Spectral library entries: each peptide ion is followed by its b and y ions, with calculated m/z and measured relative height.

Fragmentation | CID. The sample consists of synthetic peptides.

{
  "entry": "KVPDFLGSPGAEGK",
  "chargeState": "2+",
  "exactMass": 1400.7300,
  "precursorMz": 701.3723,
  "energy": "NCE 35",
  "peakList": {"1174.574": [999, "y12"],"587.791": [921, "y12++"],"637.325": [394, "y13++"],"962.494": [238, "y10"],"558.288": [204, "y6"],"815.426": [115, "y9"],"440.250": [110, "b4"],"1198.610": [76, "b12"],"228.171": [66, "b2"],"1273.642": [66, "y13"],"844.456": [57, "b8"],"645.320": [48, "y7"],"628.320": [42, "b13++"],"1077.521": [41, "y11"],"1255.632": [35, "b13"],"757.424": [26, "b7"],"204.134": [22, "y2"],"1069.568": [21, "b11"],"333.177": [17, "y3"],"998.531": [15, "b10"],"539.264": [14, "y11++"],"941.509": [12, "b9"],"323.164": [11, "y7++"],"461.235": [9, "y5"],"404.214": [9, "y4"],"535.287": [8, "b11++"],"471.258": [7, "b9++"],"408.217": [4, "y9++"],"325.223": [3, "b3"],"379.216": [3, "b7++"]}
}

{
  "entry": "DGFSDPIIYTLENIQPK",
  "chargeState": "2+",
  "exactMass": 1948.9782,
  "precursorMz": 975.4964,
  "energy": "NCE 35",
  "peakList": {"1105.589": [999, "y9"],"1428.810": [835, "y12"],"845.404": [777, "b8"],"1706.827": [649, "b15"],"942.525": [621, "y8"],"1218.673": [500, "y10"],"1008.467": [384, "b9"],"1578.769": [366, "b14"],"917.983": [339, "y16++"],"841.478": [260, "y7"],"728.394": [249, "y6"],"732.320": [239, "b7"],"599.351": [194, "y5"],"1109.515": [184, "b10"],"522.183": [177, "b5"],"1351.642": [153, "b12"],"714.909": [140, "y12++"],"372.224": [127, "y3"],"1543.837": [114, "y13"],"1222.599": [109, "b11"],"1465.685": [100, "b13"],"889.472": [76, "y15++"],"815.938": [71, "y14++"],"1331.757": [65, "y11"],"772.422": [60, "y13++"],"1630.869": [58, "y14"],"407.156": [41, "b4"],"485.308": [39, "y4"],"320.124": [38, "b3"],"666.382": [33, "y11++"],"1803.880": [26, "b16"],"553.298": [22, "y9++"],"619.236": [19, "b6"]}
}

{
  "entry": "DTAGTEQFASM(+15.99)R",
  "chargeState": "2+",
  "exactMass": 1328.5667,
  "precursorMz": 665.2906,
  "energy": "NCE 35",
  "peakList": {"557.253": [999, "y10++"],"409.186": [727, "y3"],"480.223": [607, "y4"],"627.292": [568, "y5"],"755.350": [500, "y6"],"884.393": [437, "y7"],"921.395": [361, "b9"],"1042.462": [351, "y9"],"850.358": [253, "b8"],"345.140": [216, "b4"],"985.441": [183, "y8"],"703.289": [161, "b7"],"521.735": [139, "y9++"],"575.231": [130, "b6"],"322.154": [110, "y2"],"446.188": [107, "b5"],"607.777": [102, "y11++"],"1155.462": [54, "b11"],"1008.427": [54, "b10"],"1113.499": [50, "y10"],"493.224": [32, "y8++"],"288.119": [25, "b3"],"217.082": [17, "b2"],"442.700": [9, "y7++"],"378.179": [6, "y6++"]}
}

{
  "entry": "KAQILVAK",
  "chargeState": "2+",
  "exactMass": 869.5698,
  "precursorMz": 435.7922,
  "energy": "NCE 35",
  "peakList": {"724.472": [999, "b7"],"147.113": [196, "y1"],"742.482": [109, "y7"],"327.221": [63, "b6++"],"430.302": [48, "y4"],"336.226": [39, "y6++"],"317.218": [31, "y3"],"371.745": [29, "y7++"],"218.150": [24, "y2"],"362.739": [23, "b7++"],"653.434": [20, "b6"],"441.282": [18, "b4"],"328.198": [14, "b3"],"543.386": [10, "y5"],"272.197": [8, "y5++"],"200.139": [5, "b2"],"221.145": [4, "b4++"]}
}

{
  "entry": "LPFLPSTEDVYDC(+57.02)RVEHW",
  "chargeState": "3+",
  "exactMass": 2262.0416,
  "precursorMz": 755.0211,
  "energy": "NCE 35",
  "peakList": {"896.883": [999, "y14++"],"896.932": [999, "b15++"],"1026.960": [304, "y16++"],"953.425": [178, "y15++"],"358.213": [83, "b3"],"443.703": [72, "y6++"],"726.368": [66, "y5"],"632.282": [56, "y9++"],"961.454": [54, "b16++"],"471.199": [50, "y3"],"471.297": [50, "b4"],"1075.486": [50, "y17++"],"1029.983": [43, "b17++"],"886.399": [38, "y6"],"848.357": [35, "y13++"],"655.381": [33, "b6"],"689.796": [31, "y10++"],"1001.426": [24, "y7"],"1000.499": [24, "b9"],"342.156": [23, "y2"],"568.349": [19, "b5"],"570.267": [15, "y4"],"1263.557": [13, "y9"],"1164.489": [12, "y8"],"1377.657": [11, "b12"],"582.748": [10, "y8++"],"1099.567": [9, "b10"],"1378.584": [9, "y10"],"847.398": [7, "b14++"],"885.472": [6, "b8"],"501.217": [4, "y7++"],"1262.630": [2, "b11"],"1695.707": [1, "y13"],"1507.627": [1, "y11"],"211.144": [1, "b2"],"1792.760": [1, "y14"],"1792.857": [1, "b15"]}
}

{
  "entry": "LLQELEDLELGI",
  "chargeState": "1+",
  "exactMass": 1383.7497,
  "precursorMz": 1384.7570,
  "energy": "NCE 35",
  "peakList": {"1196.641": [999, "b10"],"1083.557": [857, "b9"],"1253.662": [599, "b11"],"954.514": [266, "b8"],"841.430": [106, "b7"],"726.403": [37, "b6"],"597.361": [31, "b5"],"484.277": [17, "b4"],"1158.589": [10, "y10"],"1030.530": [9, "y9"],"901.488": [8, "y8"],"1271.673": [7, "y11"],"788.404": [6, "y7"],"544.334": [2, "y5"],"659.361": [1, "y6"]}
}

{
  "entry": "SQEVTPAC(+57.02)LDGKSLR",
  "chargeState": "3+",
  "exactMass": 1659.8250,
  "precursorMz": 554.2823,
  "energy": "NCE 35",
  "peakList": {"723.375": [999, "y13++"],"658.853": [187, "y12++"],"609.319": [173, "y11++"],"216.098": [94, "b2"],"345.140": [55, "b3"],"545.257": [38, "b5"],"444.209": [37, "b4"],"558.795": [31, "y10++"],"675.378": [15, "y6"],"510.269": [14, "y9++"],"560.352": [9, "y5"],"474.750": [9, "y8++"],"788.462": [7, "y7"],"375.235": [5, "y3"],"948.493": [4, "y8"],"280.679": [3, "y5++"],"642.309": [2, "b6"],"338.193": [2, "y6++"],"394.735": [2, "y7++"],"643.806": [2, "b12++"],"713.346": [2, "b7"],"743.864": [2, "b14++"],"188.121": [2, "y3++"],"503.330": [1, "y4"],"175.119": [1, "y1"],"1116.583": [1, "y10"],"787.404": [1, "y14++"],"1019.530": [1, "y9"],"288.203": [1, "y2"],"1101.488": [1, "b10"],"873.377": [1, "b8"],"687.322": [1, "b13++"],"252.169": [1, "y4++"],"1217.631": [1, "y11"],"1158.510": [1, "b11"],"986.461": [1, "b9"]}
}

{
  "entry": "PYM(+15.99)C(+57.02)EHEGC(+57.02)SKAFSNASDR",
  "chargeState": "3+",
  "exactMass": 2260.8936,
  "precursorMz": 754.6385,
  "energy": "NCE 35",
  "peakList": {"733.779": [999, "b12++"],"867.396": [266, "y8"],"650.291": [188, "y12++"],"783.342": [187, "y14++"],"796.358": [186, "y7"],"927.878": [181, "y16++"],"698.260": [152, "b11++"],"1044.398": [126, "b18++"],"649.290": [124, "y6"],"697.232": [101, "b5"],"714.812": [81, "y13++"],"1082.928": [65, "y18++"],"963.333": [59, "b7"],"541.765": [43, "y10++"],"807.313": [42, "b13++"],"562.258": [42, "y5"],"995.490": [35, "y9"],"1267.418": [33, "b10"],"621.780": [32, "y11++"],"834.291": [31, "b6"],"434.201": [29, "y8++"],"408.159": [29, "b3"],"568.189": [28, "b4"],"907.850": [26, "b15++"],"498.249": [26, "y9++"],"590.696": [23, "b9++"],"448.215": [22, "y4"],"634.212": [22, "b10++"],"850.829": [20, "b14++"],"943.369": [20, "b16++"],"510.681": [19, "b8++"],"1180.386": [19, "b9"],"261.123": [18, "b2"],"377.178": [18, "y3"],"1299.575": [18, "y12"],"325.149": [17, "y6++"],"482.170": [16, "b7++"],"1020.355": [14, "b8"],"398.683": [12, "y7++"],"290.146": [10, "y2"],"1242.553": [8, "y11"],"1428.617": [4, "y13"],"986.885": [3, "b17++"],"1466.550": [2, "b12"],"224.611": [2, "y4++"]}
}

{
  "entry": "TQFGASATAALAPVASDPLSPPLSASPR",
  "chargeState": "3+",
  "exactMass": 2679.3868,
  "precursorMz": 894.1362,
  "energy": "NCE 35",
  "peakList": {"824.462": [999, "y8"],"1019.516": [732, "b11"],"831.446": [659, "y17++"],"795.928": [623, "y16++"],"1090.553": [592, "b12"],"1121.631": [461, "y11"],"835.394": [439, "b9"],"561.319": [401, "y11++"],"764.357": [338, "b8"],"412.735": [318, "y8++"],"911.495": [310, "y9"],"517.273": [264, "y5"],"747.402": [262, "y15++"],"1024.579": [261, "y10"],"959.026": [211, "y20++"],"1088.584": [206, "y23++"],"618.833": [206, "y12++"],"1286.674": [197, "b14"],"1187.605": [192, "b13"],"1009.549": [187, "y21++"],"1152.613": [172, "y25++"],"592.273": [168, "b6"],"727.410": [155, "y7"],"630.357": [152, "y6"],"906.432": [152, "b10"],"662.349": [141, "y13++"],"663.310": [134, "b7"],"505.241": [123, "b5"],"1236.658": [119, "y12"],"1323.690": [115, "y13"],"456.251": [113, "y9++"],"1226.148": [112, "y26++"],"359.204": [109, "y3"],"1559.770": [107, "b17"],"923.507": [91, "y19++"],"430.241": [80, "y4"],"1444.743": [78, "b16"],"364.208": [76, "y7++"],"1856.939": [68, "b20"],"1394.727": [64, "y14"],"272.172": [56, "y2"],"377.182": [52, "b3"],"434.203": [51, "b4"],"1357.711": [43, "b15"],"1661.886": [19, "y17"],"1493.796": [14, "y15"],"1917.044": [14, "y20"],"259.140": [13, "y5++"],"1846.007": [12, "y19"],"1590.849": [9, "y16"],"1656.823": [7, "b18"]}
}

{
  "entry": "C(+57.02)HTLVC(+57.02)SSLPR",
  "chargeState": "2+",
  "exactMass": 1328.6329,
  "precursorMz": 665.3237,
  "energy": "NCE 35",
  "peakList": {"1032.551": [999, "y9"],"719.350": [857, "y6"],"298.097": [753, "b2"],"818.419": [726, "y7"],"931.503": [572, "y8"],"611.297": [487, "b5"],"272.172": [309, "y2"],"559.320": [247, "y5"],"399.145": [192, "b3"],"1058.476": [172, "b9"],"512.229": [171, "b4"],"585.308": [165, "y10++"],"771.328": [113, "b6"],"385.256": [112, "y3"],"472.288": [92, "y4"],"945.392": [81, "b8"],"858.360": [65, "b7"],"578.268": [64, "b10++"],"1155.529": [59, "b10"],"280.164": [54, "y5++"],"473.199": [53, "b8++"],"466.255": [46, "y8++"],"360.179": [31, "y6++"],"529.742": [26, "b9++"],"386.167": [23, "b6++"],"429.683": [20, "b7++"],"306.152": [15, "b5++"]}
}